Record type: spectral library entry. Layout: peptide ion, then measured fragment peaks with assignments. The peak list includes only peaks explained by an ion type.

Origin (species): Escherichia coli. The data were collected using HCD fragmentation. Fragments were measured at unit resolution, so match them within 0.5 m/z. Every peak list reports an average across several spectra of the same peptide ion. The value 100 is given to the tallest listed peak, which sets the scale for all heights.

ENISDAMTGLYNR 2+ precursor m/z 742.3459
226.1, 31.2 b2-18
244.1, 64.5 b2
289.2, 10.6 y2
339.2, 17.5 b3-18
357.3, 8.2 b3
452.3, 23.9 y3
453.2, 8.2 y3 M+1
622.4, 31.9 y5
723.4, 51.6 y6
724.5, 26.2 y6 M+1
845.5, 12.7 b8-17
854.5, 53.9 y7
855.5, 22.0 y7 M+1
925.5, 45.1 y8
926.4, 26.2 y8 M+1
1040.5, 39.4 y9
1041.6, 26.5 y9 M+1
1127.6, 100.0 y10
1128.6, 63.8 y10 M+1
1240.7, 22.3 y11
1241.6, 16.3 y11 M+1
Conf.: confident, 99%